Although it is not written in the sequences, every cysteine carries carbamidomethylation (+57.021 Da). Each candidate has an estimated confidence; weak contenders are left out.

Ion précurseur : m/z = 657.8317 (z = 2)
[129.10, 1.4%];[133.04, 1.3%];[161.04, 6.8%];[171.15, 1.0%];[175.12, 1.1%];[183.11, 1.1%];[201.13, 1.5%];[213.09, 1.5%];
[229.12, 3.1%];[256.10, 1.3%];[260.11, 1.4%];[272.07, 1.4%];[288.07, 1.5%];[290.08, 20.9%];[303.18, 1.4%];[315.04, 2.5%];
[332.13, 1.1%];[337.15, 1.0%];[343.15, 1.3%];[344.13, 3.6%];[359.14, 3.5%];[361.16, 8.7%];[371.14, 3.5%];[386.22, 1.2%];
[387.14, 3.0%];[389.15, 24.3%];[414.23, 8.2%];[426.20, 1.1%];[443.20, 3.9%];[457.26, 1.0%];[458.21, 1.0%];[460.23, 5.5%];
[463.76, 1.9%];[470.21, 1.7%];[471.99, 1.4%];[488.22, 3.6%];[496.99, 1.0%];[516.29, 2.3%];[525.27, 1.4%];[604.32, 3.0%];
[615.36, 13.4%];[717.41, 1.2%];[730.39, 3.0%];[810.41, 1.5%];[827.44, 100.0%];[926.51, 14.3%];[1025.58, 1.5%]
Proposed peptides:
- CEVVPDVNVAGR, secure
Molecular formula: C54H91N17O19S
Species: Homo sapiens
Measured neutral mass: 1313.649 Da
Order taken from the database: C1-E2, N8-V9, A10-G11
Ions assigned:
133.04 a1
175.12 y1
201.13 internal-EV-CO
213.09 internal-PD
229.12 internal-EV
272.07 b2-H2O
290.08 b2
303.18 y3
361.16 a3
371.14 b3-H2O
389.15 b3
414.23 y8 2+
426.20 internal-PDVN
460.23 a4
463.76 y9 2+
470.21 b4-H2O
488.22 b4
516.29 y5
525.27 internal-PDVNV
615.36 y6
730.39 y7
810.41 y8-NH3
827.44 y8
926.51 y9
1025.58 y10

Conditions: Taxonomy: Homo sapiens. Frag. method: HCD.